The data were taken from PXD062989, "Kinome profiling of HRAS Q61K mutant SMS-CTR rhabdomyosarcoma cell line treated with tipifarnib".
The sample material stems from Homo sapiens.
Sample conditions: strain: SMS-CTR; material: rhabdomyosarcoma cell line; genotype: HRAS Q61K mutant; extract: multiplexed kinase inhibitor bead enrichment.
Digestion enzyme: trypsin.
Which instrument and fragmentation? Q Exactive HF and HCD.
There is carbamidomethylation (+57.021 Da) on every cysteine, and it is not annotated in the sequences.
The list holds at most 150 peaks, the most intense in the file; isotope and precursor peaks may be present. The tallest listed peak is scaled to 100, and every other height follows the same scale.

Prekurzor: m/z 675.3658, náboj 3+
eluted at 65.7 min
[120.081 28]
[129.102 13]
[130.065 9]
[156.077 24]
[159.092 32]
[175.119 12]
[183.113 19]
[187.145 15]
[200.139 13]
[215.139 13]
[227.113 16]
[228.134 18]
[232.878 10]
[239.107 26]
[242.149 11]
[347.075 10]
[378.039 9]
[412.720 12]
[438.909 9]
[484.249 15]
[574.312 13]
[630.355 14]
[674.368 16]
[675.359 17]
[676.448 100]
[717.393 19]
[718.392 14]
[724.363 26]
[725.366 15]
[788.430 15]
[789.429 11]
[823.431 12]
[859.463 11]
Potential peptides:
1) VPGNVDAAVQLTAASGTTPVR (90%)
PTMs: none
Calculated mass: 2023.0698 Da
Mass error: +2.8 ppm
Share of listed intensity explained: 30%
Backbone bonds with an ion: 7 of 20
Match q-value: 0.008
Species: Homo sapiens
Residues the ladder does not order: V1-A8, Q10-T12, G16-V20
Peaks accounted for:
175.119: y1+
630.355: y6+
717.393: y7+
788.430: y8+
859.463: y9+
724.363: b8+
823.431: b9+
228.134: y4-NH3++
242.149: internal-AAV
718.392: y7+ isotope
725.366: b8+ isotope
789.429: y8+ isotope